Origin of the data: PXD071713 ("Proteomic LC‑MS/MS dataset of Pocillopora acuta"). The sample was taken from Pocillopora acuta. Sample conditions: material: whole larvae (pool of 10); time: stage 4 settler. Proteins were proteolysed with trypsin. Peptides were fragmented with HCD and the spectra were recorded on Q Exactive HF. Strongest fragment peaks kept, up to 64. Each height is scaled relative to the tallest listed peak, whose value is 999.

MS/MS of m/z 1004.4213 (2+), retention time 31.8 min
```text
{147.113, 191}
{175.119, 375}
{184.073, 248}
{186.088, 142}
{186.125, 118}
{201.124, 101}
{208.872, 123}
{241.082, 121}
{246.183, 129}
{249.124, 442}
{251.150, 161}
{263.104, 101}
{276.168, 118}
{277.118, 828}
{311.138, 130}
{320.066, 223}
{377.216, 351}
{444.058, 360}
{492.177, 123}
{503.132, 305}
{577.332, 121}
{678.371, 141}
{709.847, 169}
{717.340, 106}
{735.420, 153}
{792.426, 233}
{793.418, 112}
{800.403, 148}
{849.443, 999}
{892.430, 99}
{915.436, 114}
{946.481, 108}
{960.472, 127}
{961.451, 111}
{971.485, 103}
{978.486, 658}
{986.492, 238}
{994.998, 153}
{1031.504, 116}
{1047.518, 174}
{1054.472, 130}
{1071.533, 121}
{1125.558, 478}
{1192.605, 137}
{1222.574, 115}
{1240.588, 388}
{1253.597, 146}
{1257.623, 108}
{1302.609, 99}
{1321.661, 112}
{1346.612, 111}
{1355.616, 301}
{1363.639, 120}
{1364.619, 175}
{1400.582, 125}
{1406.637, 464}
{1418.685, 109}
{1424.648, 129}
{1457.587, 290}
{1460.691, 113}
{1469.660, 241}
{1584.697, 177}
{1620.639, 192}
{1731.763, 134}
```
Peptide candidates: {"FEFDNDDFEGGGTTVTTR": "90%"}
PTMs: none | Formula: C86H122N22O34 | Error: -10.6 ppm | Cleavages seen: 14 of 17 | Protein: Uncharacterized protein (pdam_00001018, A0A3M6T619) | Observed mass: 2006.828 Da | Order not fixed by the main ion series: F1-E2, T14-V15
Annotation: {"175.119": "y1", "201.124": "TV internal", "249.124": "a2", "263.104": "FD internal", "276.168": "y2", "277.118": "b2", "377.216": "y3", "492.177": "FDND internal", "577.332": "y5", "678.371": "y6", "792.426": "y8", "849.443": "y9", "960.472": "y10-H2O", "961.451": "y10-NH3", "978.486": "y10", "1125.558": "y11", "1222.574": "y12-H2O", "1240.588": "y12", "1355.616": "y13", "1469.660": "y14", "1584.697": "y15", "1731.763": "y16"}